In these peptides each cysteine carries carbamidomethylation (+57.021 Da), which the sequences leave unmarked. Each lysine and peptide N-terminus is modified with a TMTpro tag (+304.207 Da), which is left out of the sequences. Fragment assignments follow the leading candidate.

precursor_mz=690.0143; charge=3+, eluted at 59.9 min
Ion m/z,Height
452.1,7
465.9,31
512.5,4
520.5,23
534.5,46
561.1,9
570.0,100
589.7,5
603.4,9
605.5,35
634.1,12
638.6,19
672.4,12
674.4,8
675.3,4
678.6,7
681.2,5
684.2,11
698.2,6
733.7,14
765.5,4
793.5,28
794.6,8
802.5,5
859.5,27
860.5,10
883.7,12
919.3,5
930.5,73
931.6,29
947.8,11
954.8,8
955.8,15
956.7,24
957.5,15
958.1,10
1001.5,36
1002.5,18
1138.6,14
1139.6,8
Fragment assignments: 570.0 [y12++ or b8++]; 930.5 [y10+ or b6+]; 534.5 [b7++]; 1001.5 [y11+]; 605.5 [b9++]; 465.9 [y10++ or b6++]; 793.5 [b5+]; 859.5 [y9+]; 638.6 [y13++]; 1002.5 [y11+ isotope]; 1138.6 [y12+ or b8+]; 733.7 [b12++]; 634.1 [b10++]; 883.7 [b15++]; 684.2 [precursor-H2O+++]; 947.8 [b17++]; 860.5 [y9+ isotope]; 603.4 [y6+]; 561.1 [y12-H2O++ or b8-H2O++]; 674.4 [y7+]; 794.6 [b5+ isotope]; 698.2 [b11++]; 802.5 [y8+]; 919.3 [b16++]; 765.5 [a5+]; 675.3 [y7+ isotope]
Candidates, best first:
  FGQGVHHAAGQAGNEAGR	0.99
Formula: C81[13C]7H135N29[15N]2O27
Calculated monoisotopic mass: 2067.0319 Da
Backbone bonds with an ion: 9 of 17

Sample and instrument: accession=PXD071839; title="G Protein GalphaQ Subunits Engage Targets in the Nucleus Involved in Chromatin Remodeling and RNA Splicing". The sample under study is from Homo sapiens. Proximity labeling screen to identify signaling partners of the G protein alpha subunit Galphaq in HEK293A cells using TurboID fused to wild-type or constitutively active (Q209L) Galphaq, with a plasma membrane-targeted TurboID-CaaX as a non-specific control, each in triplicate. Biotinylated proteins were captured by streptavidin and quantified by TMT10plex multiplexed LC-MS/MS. Conditions of this sample: strain: HEK293A; material: cells; extract: streptavidin pulldown of biotinylated proteins; multiplexed conditions: Galphaq(Q209L)-TurboID, Galphaq(wild type)-TurboID, TurboID-CaaX control. Digested with trypsin. Fragmentation by CID; spectra measured on Orbitrap Fusion. Fragments were measured at unit resolution, so match them within 0.5 m/z.